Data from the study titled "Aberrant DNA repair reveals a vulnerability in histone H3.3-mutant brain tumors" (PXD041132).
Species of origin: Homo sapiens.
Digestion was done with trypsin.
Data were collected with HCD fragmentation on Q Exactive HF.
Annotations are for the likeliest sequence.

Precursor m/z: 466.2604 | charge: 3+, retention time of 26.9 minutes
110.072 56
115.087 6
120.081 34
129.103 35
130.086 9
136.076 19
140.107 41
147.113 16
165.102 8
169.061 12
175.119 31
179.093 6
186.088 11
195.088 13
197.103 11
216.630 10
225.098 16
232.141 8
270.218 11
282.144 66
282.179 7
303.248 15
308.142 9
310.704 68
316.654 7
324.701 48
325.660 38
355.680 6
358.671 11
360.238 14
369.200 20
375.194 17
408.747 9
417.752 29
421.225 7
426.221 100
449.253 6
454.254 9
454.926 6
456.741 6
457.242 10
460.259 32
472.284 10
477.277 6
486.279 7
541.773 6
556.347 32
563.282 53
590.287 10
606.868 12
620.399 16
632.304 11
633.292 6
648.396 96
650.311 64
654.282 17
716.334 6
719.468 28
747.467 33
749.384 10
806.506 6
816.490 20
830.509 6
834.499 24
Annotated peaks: 175.119 [y_1 +R], 232.141 [y_2 +G], 369.200 [y_3 +H], 426.221 [y_4 +G], 563.282 [y_5 +H], 282.144 [y_5²⁺], 650.311 [y_6 +S], 325.660 [y_6²⁺], 749.384 [y_7 +V], 375.194 [y_7²⁺], 648.396 [b_5], 324.701 [b_5²⁺], 747.467 [b_6 +V], 834.499 [b_7 +S], 417.752 [b_7²⁺], 486.279 [b_8²⁺ +H], 632.304 [y_6-H2O], 633.292 [y_6-NH3], 316.654 [y_6-H2O²⁺], 541.773 [y_10-NH3²⁺], 816.490 [b_7-H2O], 408.747 [b_7-H2O²⁺], 477.277 [b_8-H2O²⁺], 270.218 [a_2], 620.399 [a_5], 719.468 [a_6], 806.506 [a_7], 460.259 [precursor-H2O³⁺], 195.088 [internal GH], 197.103 [internal SH-CO], 225.098 [internal SH], 110.072 [immonium H]
Assignment: K(+56.03)LRGHVSHGHGR (80%) or another sequence or form (20%)